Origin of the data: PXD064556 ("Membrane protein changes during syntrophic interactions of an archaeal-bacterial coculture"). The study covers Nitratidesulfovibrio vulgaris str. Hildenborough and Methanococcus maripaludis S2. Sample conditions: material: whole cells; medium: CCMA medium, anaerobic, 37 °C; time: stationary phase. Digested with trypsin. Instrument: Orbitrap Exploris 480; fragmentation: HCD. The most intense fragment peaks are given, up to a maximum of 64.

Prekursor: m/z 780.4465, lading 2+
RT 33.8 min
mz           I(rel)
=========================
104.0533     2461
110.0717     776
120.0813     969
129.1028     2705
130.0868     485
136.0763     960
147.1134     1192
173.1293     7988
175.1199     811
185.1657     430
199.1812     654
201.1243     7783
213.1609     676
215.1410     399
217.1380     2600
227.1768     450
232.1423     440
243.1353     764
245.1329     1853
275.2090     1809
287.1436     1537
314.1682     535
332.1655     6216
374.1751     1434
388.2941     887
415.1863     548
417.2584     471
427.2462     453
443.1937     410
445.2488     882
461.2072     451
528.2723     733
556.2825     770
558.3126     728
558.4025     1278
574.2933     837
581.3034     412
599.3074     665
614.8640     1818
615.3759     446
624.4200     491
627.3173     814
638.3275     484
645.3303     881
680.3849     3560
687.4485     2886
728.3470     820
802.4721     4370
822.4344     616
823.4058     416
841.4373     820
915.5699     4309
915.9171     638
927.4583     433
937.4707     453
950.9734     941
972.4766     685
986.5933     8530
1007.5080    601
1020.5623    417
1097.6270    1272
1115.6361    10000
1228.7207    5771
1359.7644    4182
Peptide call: SIMLEAIDEGLIKK
Confidence: almost certain
Runners-up: n/a
Chemical formula: C69H122N16O22S; Share of listed intensity explained: 79%; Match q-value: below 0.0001
Ions assigned:
Imm-M 104.0533
y1-H2O 129.1028
y1-NH3 130.0868
y1 147.1134
a2 173.1293
int LI-CO 199.1812
b2 201.1243
int LE-CO 215.1410
int IM-CO 217.1380
int LI 227.1768
int LE 243.1353
int IM 245.1329
y2 275.2090
b3 332.1655
int MLE 374.1751
y3 388.2941
int IDEG 415.1863
a4 417.2584
b4 445.2488
b5-H2O 556.2825
y5 558.4025
b5 574.2933
y11++ 614.8640
b6-H2O 627.3173
b6 645.3303
y12++ 680.3849
y6 687.4485
y7 802.4721
y9 986.5933
y10-H2O 1097.6270
y10 1115.6361
y11 1228.7207
y12 1359.7644